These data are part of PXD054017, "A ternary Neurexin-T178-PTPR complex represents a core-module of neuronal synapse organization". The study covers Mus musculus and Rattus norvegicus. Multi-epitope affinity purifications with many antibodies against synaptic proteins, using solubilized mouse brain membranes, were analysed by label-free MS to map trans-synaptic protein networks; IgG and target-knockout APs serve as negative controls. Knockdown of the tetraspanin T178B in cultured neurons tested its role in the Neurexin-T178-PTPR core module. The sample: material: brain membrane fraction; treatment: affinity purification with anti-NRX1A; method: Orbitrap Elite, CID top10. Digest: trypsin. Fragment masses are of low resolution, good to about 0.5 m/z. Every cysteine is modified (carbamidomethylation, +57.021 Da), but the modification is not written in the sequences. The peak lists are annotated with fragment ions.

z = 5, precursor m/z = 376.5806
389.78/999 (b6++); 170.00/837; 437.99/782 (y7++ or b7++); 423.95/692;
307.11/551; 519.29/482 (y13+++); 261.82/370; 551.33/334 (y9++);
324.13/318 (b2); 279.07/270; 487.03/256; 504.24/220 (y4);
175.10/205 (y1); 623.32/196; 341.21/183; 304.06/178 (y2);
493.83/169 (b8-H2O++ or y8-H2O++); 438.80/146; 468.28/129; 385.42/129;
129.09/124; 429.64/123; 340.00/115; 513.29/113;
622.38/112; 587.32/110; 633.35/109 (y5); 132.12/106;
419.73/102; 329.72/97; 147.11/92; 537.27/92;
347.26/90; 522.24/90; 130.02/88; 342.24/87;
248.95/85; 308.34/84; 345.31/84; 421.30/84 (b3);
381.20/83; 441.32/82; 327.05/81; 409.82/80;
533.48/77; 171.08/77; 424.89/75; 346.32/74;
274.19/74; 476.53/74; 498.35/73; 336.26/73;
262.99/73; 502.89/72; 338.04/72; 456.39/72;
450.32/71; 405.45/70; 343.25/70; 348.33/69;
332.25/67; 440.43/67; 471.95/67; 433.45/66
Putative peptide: WHPDKNPENKEEAER
How sure: almost certain, 99%
Chemical formula: C80H119N25O28
Calculated monoisotopic mass: 1877.8656 Da
Precursor error: +0.5 ppm
Bond coverage: 7 of 14
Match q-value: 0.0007